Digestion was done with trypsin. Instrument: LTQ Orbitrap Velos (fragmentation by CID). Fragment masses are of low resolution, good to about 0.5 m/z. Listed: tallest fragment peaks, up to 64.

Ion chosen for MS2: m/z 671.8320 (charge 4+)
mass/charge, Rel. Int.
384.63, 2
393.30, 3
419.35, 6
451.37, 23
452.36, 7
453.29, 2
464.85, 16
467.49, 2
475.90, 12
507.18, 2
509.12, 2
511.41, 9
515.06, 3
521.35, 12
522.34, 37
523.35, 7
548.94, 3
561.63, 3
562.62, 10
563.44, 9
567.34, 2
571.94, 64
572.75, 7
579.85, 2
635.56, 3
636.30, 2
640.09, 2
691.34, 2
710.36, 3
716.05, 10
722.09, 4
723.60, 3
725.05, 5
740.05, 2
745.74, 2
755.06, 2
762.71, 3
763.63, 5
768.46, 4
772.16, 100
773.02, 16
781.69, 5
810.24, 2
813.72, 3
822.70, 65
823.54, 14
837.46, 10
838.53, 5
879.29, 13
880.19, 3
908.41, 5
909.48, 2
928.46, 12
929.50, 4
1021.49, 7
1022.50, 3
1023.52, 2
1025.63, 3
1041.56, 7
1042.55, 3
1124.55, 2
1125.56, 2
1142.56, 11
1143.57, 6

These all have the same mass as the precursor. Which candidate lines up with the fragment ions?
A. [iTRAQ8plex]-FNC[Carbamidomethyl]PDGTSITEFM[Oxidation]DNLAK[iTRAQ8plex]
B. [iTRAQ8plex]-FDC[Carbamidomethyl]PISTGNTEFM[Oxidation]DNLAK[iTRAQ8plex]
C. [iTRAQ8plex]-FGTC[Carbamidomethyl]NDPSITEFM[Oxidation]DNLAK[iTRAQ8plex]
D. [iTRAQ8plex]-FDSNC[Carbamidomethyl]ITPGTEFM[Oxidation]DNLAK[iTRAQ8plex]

D: [iTRAQ8plex]-FDSNC[Carbamidomethyl]ITPGTEFM[Oxidation]DNLAK[iTRAQ8plex]. Count of matched b and y ions: 6 for A, 7 for B, 6 for C and 13 for D.

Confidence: almost certain
Identified fragments: y1 at 451.37; y2 at 522.34; y3 at 635.56; y10(2+) at 723.60; y11(2+) at 772.16; y12(2+) at 822.70; y13(2+) at 879.29; b2 at 567.34; b4 at 768.46; b5 at 928.46; b5(2+) at 464.85; b6 at 1041.56; b6(2+) at 521.35; b7 at 1142.56; b7(2+) at 571.94; b12(2+) at 837.46; b7-18 at 1124.55; b7-17 at 1125.56; y2 iso1 at 523.35; b5 iso1 at 929.50; b6 iso1 at 1042.55; b7 iso1 at 1143.57